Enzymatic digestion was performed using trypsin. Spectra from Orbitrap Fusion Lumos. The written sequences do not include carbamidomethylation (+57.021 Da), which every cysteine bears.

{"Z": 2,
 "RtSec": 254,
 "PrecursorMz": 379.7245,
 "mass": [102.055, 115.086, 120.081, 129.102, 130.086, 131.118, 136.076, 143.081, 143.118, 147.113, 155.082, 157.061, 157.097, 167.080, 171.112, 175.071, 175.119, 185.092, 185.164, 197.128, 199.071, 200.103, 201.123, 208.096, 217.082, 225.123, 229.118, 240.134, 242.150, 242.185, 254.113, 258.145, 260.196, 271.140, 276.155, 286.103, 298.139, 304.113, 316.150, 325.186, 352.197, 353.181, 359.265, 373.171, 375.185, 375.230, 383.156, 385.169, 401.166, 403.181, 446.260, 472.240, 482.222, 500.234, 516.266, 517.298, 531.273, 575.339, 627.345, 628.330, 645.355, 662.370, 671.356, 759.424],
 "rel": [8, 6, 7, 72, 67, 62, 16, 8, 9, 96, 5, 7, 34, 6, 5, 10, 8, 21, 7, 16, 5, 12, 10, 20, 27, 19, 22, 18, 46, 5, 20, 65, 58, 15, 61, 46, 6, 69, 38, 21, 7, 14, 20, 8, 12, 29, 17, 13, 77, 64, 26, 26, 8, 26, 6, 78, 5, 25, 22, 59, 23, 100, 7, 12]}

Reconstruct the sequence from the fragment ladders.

Precursor: m/z 379.7245; charge: 2+; neutral mass: 757.434 Da.

y series, reading in from the C-terminus, initial value water plus a proton (19.018):
y1 147.113: +128.095 = K
y2 276.155: +129.042 = E
y4 446.260: +170.105 = possibly A + V, or G + L/I
y5 517.298: +71.038 = A
y6 645.355: +128.057 = Q
From the final y ion to the full peptide (MH+): 113.09 = L/I

Sequence with mass gaps: LQA<gap 170.105>EK. L stands for leucine or isoleucine, which have the same mass.

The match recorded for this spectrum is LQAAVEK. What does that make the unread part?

170.105 Da is AV, whose residues add up to 170.106.
Calculated mass 757.433 Da; observed 757.434 Da.

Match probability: 0.99
Fragment annotation:
102.055,E immonium
129.102,y1-18
130.086,y1-17
147.113,y1
225.123,b2-17
242.150,b2
258.145,y2-18
271.140,QAA internal
276.155,y2
446.260,y4
517.298,y5
627.345,y6-18
628.330,y6-17
645.355,y6